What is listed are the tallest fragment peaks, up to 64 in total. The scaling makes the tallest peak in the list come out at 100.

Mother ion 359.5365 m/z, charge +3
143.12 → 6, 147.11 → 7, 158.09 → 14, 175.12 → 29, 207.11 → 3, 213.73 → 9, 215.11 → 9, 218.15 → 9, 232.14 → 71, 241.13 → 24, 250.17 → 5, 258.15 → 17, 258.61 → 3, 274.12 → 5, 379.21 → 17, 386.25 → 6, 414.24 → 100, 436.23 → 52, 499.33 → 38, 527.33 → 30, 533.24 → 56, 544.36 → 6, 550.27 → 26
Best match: TRVGINGFGR
Assignment confidence: secure, 99%
Modified residues: none; Chemical formula: C46H77N17O13; Precursor mass error: -0.9 ppm; Intensity explained: 90%; Stretches of unproven order: T1-R2, V3-G4
Assigned peaks: 158.09 y_1-NH3, 175.12 y_1, 215.11 y_2-NH3, 232.14 y_2, 241.13 b_2-NH3, 258.15 b_2, 379.21 y_3, 386.25 a_4, 414.24 b_4, 436.23 y_4, 499.33 a_5, 527.33 b_5, 533.24 y_5-NH3, 550.27 y_5

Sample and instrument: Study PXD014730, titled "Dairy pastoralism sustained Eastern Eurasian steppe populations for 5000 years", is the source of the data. Recorded for this sample: organism: Homo sapiens (ancient); material: dental calculus; extract: demineralized, SP3 protein extraction. Proteolysis was carried out with trypsin. Instrument for these spectra: Q Exactive.